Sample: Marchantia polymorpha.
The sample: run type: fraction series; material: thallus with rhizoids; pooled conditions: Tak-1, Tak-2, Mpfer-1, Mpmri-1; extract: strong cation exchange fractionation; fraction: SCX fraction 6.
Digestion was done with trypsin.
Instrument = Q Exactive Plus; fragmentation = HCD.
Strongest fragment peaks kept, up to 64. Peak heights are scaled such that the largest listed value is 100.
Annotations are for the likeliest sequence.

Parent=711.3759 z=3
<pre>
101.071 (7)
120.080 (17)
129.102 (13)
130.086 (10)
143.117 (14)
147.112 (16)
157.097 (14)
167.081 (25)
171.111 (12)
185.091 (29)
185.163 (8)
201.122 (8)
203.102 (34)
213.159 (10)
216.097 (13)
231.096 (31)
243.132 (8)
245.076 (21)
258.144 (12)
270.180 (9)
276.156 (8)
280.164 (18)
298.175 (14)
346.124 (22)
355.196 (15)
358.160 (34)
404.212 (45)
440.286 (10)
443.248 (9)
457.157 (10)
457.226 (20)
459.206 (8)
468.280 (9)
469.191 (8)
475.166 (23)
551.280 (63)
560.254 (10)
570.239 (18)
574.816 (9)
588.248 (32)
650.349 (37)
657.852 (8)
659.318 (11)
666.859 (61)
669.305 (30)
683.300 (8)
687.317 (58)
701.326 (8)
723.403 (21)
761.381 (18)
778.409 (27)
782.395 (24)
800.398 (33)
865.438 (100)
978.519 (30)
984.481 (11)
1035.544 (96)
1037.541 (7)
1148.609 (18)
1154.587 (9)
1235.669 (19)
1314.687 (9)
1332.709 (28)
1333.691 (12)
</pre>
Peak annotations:
147.112: y1 +K
276.156: y2 +E
404.212: y4 +GA
551.280: y5 +F
650.349: y6 +V
778.409: y7 +Q
865.438: y8 +S
978.519: y9 +L
1035.544: y10 +G
574.816: y11++ +I
1235.669: y12 +S
1332.709: y13 +P
666.859: y13++
723.403: y14++ +L
231.096: b2 +TE
346.124: b3 +D
475.166: b4 +E
588.248: b5 +L
687.317: b6 +V
800.398: b7 +L
984.481: b9 +PS
1154.587: b11 +IG
129.102: y1-H2O
130.086: y1-NH3
258.144: y2-H2O
761.381: y7-NH3
657.852: y13-H2O++
457.157: b4-H2O
570.239: b5-H2O
669.305: b6-H2O
782.395: b7-H2O
203.102: a2
560.254: a5
659.318: a6
143.117: internal-IG-CO
157.097: internal-PS-CO
167.081: internal-PS-H2O
171.111: internal-IG
185.091: internal-PS
185.163: internal-LV-CO
201.122: internal-SI
213.159: internal-LV
216.097: internal-SQ
243.132: internal-EL
245.076: internal-ED
280.164: internal-LPS-H2O
298.175: internal-LPS
355.196: internal-PSIG
358.160: internal-DEL
457.226: internal-DELV
468.280: internal-PSIGL
101.071: imm Q
120.080: imm F
Sequence: TEDELVLPSIGLSQVFGAEK [near certain, 99%]
Modified residues: none
Calculated mass: 2131.1049 Da
Matched intensity: 92%
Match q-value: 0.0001
Precursor neutral mass: 2131.106 Da
Residues whose order the peaks leave open: T1-E2, G17-A18